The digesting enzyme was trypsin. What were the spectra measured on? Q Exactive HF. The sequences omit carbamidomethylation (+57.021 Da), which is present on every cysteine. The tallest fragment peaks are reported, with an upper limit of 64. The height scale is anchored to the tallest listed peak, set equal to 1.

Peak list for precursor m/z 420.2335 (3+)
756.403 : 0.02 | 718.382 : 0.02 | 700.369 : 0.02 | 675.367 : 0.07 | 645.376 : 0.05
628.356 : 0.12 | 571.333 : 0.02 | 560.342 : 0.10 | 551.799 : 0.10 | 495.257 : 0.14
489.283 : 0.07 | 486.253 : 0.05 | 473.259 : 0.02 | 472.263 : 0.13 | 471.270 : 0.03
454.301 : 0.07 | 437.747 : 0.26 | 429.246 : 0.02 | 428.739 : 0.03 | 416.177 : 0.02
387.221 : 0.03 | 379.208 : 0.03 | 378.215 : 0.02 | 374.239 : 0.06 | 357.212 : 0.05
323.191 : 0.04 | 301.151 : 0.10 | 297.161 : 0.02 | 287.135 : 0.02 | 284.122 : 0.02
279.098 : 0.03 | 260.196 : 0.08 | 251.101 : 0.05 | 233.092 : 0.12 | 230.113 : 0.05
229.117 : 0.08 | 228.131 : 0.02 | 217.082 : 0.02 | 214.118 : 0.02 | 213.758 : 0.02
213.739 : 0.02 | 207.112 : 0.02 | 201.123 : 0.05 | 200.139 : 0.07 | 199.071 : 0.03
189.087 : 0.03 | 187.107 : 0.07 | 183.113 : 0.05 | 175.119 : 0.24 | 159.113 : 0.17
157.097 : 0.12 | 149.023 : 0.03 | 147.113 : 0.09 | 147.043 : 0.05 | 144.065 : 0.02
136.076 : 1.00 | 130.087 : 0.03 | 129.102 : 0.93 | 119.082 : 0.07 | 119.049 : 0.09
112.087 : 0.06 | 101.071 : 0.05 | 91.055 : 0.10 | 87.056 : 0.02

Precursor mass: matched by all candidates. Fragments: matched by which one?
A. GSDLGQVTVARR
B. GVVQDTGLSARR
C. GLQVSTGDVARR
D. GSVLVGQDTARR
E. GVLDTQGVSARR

The answer is E. The matched b and y ions number 1 for A, 4 for B, 1 for C, 3 for D and 10 for E.

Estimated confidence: almost certain
Peak assignments: 129.10: a2, 437.75: y8^2+, 175.12: y1, 159.11: int(VS-CO), 495.26: y9^2+, 472.26: y4-NH3, 157.10: b2, 551.80: y10^2+, 229.12: int(LD), 489.28: y4, 187.11: int(VS), 112.09: imm(R-NH3), 645.38: y6, 230.11: int(TQ), 101.07: imm(Q), 486.25: b5, 201.12: int(LD-CO), 323.19: y6^2+, 428.74: y8-H2O^2+, 189.09: int(DT-CO), 199.07: int(DT-H2O), 387.22: y7^2+, 287.14: int(TQG), 756.40: y7-NH3, 571.33: y5-NH3, 378.22: y7-H2O^2+, 217.08: int(DT)